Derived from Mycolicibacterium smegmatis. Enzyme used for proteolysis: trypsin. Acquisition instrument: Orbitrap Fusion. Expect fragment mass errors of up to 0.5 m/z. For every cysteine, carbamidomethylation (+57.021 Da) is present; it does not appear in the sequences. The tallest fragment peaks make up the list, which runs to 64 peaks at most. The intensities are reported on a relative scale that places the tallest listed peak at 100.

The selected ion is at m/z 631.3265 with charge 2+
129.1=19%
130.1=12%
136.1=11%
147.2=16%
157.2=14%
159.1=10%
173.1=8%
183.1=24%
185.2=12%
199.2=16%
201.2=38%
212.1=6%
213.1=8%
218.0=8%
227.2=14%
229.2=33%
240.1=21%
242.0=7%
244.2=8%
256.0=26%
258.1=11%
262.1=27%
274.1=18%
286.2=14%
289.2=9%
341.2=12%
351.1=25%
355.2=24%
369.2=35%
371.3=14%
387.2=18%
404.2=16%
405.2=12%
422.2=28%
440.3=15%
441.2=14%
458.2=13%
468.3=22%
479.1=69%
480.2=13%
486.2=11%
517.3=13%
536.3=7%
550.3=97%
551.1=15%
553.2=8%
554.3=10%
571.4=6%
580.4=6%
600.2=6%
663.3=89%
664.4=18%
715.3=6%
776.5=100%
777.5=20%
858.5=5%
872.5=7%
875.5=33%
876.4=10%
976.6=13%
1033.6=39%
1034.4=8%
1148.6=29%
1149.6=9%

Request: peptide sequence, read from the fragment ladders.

The neutral mass calculated from the precursor m/z 631.3265 and charge 2+ is 1260.638 Da.

y-ion ladder, read starting at the C-terminus, from H2O plus a proton (19.018):
y1 147.2: +128.2 = K/Q
y2 262.1: +114.9 = D
y3 422.2: +160.1 = C(+57.02)
y4 479.1: +56.9 = G
y5 550.3: +71.2 = A
y6 663.3: +113.0 = L/I
y7 776.5: +113.2 = L/I
y8 875.5: +99.0 = V
y9 976.6: +101.1 = T
y10 1033.6: +57.0 = G
y11 1148.6: +115.0 = D
How far from the last y ion to MH+? 113.0 = L/I

Reading from the N-terminal end, the b series starts at a proton (1.007):
b2 229.2: +228.2 = a gap consistent with D + L/I, or E + V, or M + P, or N + N
b3 286.2: +57.0 = G
b4 387.2: +101.0 = T
b5 486.2: +99.0 = V

Calculated mass 1260.638 Da; matched peptide LDGTVLLAGCDK. The masses do not tell L from I or K from Q, so that choice is not read from the ladders.

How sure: high
Peak identities:
- 129.1: y1-18
- 147.2: y1
- 201.2: a2
- 212.1: b2-17
- 229.2: b2
- 244.2: y2-18
- 258.1: a3
- 262.1: y2
- 286.2: b3
- 369.2: b4-18
- 387.2: b4
- 404.2: y3-18
- 422.2: y3
- 458.2: a5
- 468.3: b5-18
- 479.1: y4
- 480.2: y4 iso1
- 486.2: b5
- 517.3: y10^2+
- 550.3: y5
- 551.1: y5 iso1
- 571.4: a6
- 663.3: y6
- 664.4: y6 iso1
- 776.5: y7
- 777.5: y7 iso1
- 858.5: y8-17
- 875.5: y8
- 876.4: y8 iso1
- 976.6: y9
- 1033.6: y10
- 1034.4: y10 iso1
- 1148.6: y11
- 1149.6: y11 iso1